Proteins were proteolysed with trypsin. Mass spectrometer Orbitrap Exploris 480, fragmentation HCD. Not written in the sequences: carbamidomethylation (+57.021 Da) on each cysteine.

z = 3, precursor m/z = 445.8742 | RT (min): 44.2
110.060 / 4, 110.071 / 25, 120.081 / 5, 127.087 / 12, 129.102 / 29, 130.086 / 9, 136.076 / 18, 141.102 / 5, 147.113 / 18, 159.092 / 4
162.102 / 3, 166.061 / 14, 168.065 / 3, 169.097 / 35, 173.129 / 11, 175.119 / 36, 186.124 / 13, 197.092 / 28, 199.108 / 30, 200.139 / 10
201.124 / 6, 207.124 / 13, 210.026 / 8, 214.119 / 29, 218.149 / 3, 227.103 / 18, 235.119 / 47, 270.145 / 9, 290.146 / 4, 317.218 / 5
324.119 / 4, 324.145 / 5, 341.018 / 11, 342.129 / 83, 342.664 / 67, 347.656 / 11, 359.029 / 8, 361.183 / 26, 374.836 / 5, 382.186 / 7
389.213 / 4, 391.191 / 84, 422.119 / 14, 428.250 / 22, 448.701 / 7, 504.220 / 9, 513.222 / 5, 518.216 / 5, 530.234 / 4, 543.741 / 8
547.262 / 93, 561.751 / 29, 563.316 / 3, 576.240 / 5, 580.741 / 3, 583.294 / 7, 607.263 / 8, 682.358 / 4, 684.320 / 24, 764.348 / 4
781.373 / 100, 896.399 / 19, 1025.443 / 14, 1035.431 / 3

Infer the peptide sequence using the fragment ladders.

The neutral mass is 1334.601 Da for the 3+ precursor at m/z 445.8742.

Series: y; read from: C-terminus; start: water plus a proton (19.018):
y1 175.119: +156.101 = R
y2 290.146: +115.027 = D
y3 361.183: +71.037 = A
y4 547.262: +186.079 = W
y5 684.320: +137.058 = H
y6 781.373: +97.053 = P
y7 896.399: +115.026 = D
y8 1025.443: +129.044 = E
Remaining mass between the last y ion and MH+: 310.17 = a gap, left open

Sequence with mass gaps: [gap 310.17]EDPHWADR.

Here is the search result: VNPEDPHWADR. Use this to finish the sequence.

310.17: VNP, 310.164 by calculation
Whole peptide: calculated 1334.600 Da, measured 1334.601.

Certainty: high, 99%
Fragment matches: immonium H (110.071) | immonium W (159.092) | y1 (175.119) | a2 (186.124) | b2-NH3 (197.092) | internal-PE-CO (199.108) | internal-PH-CO (207.124) | b2 (214.119) | internal-PE (227.103) | internal-PH (235.119) | y2 (290.146) | internal-PED-H2O (324.119) | internal-HW (324.145) | internal-PED (342.129) | y5²⁺ (342.664) | y3 (361.183) | y9³⁺ (374.836) | y6-H2O²⁺ (382.186) | y6²⁺ (391.191) | y7²⁺ (448.701) | y8-H2O²⁺ (504.220) | y8²⁺ (513.222) | y4-NH3 (530.234) | y4 (547.262) | y9²⁺ (561.751) | internal-PEDPH (576.240) | internal-PHWAD (607.263) | y5 (684.320) | y6-NH3 (764.348) | y6 (781.373) | y7 (896.399) | y8 (1025.443)